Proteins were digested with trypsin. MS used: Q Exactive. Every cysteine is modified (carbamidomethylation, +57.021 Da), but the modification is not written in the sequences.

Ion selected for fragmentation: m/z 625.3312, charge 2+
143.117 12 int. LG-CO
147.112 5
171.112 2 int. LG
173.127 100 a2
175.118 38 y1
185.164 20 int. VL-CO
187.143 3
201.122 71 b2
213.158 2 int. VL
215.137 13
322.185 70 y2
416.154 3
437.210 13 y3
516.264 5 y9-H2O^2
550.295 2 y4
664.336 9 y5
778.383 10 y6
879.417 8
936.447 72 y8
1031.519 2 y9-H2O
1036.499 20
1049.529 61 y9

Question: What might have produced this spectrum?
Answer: TVLGTNNIDFR, 99%

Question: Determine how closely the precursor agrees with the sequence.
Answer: Expected m/z 625.3304; deviation +1.3 ppm.

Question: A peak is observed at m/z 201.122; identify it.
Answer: Ion b2 is the peak at m/z 201.122: the first 2 residues (TV), charge 1+.

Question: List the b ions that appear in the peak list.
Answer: b2.